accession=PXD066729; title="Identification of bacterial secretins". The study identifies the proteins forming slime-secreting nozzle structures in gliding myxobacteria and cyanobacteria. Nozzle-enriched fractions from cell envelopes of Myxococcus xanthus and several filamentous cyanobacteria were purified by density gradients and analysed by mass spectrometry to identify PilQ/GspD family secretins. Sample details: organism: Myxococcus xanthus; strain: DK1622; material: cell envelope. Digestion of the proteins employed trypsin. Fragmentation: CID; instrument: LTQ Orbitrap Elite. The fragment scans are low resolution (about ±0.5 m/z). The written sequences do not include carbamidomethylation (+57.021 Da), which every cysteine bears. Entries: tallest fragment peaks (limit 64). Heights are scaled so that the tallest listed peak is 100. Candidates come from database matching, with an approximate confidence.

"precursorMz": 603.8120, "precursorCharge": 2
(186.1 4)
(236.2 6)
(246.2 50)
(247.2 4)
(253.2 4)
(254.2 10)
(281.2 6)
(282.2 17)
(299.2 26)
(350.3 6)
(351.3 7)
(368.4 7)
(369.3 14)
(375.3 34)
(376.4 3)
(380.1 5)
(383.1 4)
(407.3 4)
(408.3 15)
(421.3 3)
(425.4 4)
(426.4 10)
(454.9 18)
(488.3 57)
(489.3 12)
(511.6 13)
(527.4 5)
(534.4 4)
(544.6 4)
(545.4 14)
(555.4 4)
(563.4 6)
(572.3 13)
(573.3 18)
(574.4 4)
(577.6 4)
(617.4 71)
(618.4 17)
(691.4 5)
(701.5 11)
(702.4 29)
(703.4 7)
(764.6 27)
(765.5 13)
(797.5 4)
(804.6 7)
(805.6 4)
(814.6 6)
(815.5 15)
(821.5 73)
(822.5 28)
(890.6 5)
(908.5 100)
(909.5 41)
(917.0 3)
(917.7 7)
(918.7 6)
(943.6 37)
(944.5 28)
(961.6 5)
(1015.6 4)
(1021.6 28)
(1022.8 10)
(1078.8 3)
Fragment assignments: 246.2 is y2; 375.3 is y3; 488.3 is y4; 617.4 is y5; 764.6 is y6; 821.5 is y7; 908.5 is y8; 454.9 is y8^2; 1021.6 is y9; 511.6 is y9^2; 186.1 is b2; 299.2 is b3; 961.6 is b9; 281.2 is b3-H2O; 282.2 is b3-NH3; 368.4 is b4-H2O; 369.3 is b4-NH3; 572.3 is b6-H2O; 573.3 is b6-NH3; 701.5 is b7-H2O; 702.4 is b7-NH3; 815.5 is b8-NH3; 943.6 is b9-H2O; 1015.6 is b10-NH3; 691.4 is a7; 376.4 is y3 M+1; 489.3 is y4 M+1; 574.4 is b6-NH3 M+1; 618.4 is y5 M+1; 703.4 is b7-NH3 M+1; 765.5 is y6 M+1; 822.5 is y7 M+1; 909.5 is y8 M+1; 1022.8 is y9 M+1
What it could be:
1) QGISGFELEAR (prob. 99%)
PTMs: none
Elemental formula: C52H83N15O18
Theoretical neutral mass: 1205.6041 Da
Error: +4.5 ppm
Share of listed intensity explained: 81%
Bonds covered: 8 of 10
Source protein: Outer membrane protein beta-barrel domain-containing protein (MXAN_4976, Q1D2J1)
Neutral mass: 1205.609 Da
Order not shown by the fragments: Q1-G2, A10-R11